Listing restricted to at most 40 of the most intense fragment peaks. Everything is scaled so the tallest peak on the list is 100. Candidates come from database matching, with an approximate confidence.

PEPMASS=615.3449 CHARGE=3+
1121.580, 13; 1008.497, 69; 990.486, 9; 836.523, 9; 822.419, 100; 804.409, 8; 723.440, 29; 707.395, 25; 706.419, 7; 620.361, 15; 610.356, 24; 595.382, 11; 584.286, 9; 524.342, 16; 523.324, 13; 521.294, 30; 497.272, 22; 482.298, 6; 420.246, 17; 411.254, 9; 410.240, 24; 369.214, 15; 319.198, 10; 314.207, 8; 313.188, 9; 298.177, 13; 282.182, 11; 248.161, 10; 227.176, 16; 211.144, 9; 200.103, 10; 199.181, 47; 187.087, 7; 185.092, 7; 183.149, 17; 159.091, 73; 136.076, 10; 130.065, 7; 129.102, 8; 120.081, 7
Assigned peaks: {"248.16": "y2", "319.20": "y3", "420.25": "y4", "521.29": "y5", "620.36": "y6", "707.40": "y7", "822.42": "y8", "1008.50": "y9", "1121.58": "y10", "227.18": "b2", "314.21": "b3", "524.34": "b5", "595.38": "b6", "723.44": "b7", "836.52": "b8", "129.10": "y1-H2O", "804.41": "y8-H2O", "990.49": "y9-H2O", "706.42": "b7-NH3", "199.18": "a2", "183.15": "int. PI-CO", "185.09": "int. SP", "200.10": "int. AQ", "211.14": "int. PI", "282.18": "int. PIA", "298.18": "int. ISP", "313.19": "int. IAQ", "369.21": "int. SPIA", "410.24": "int. PIAQ", "523.32": "int. PIAQI", "159.09": "immonium W"}
Peptide call: IISPIAQIWN(+0.98)SVTTATK
Assignment confidence: high, 99%
Chemical formula: C84H138N20O26 | Mass error: +2.0 ppm | Share of listed intensity explained: 87% | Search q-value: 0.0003 | Protein: Uncharacterized protein (KIW84_071551, A0A9D4ZTV3) | Residues: 150-166 | Measured neutral mass: 1843.013 Da | Order not fixed by the main ion series: P4-I5, T16-K17

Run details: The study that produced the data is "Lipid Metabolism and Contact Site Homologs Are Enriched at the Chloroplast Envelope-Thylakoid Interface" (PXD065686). Material from Lathyrus oleraceus was analysed. Sample conditions: material: chloroplast membrane fraction; extract: sucrose gradient membrane fraction, in-gel tryptic digest. Peptides were generated by digestion with trypsin. The mass spectrometer used for acquisition was Orbitrap Eclipse.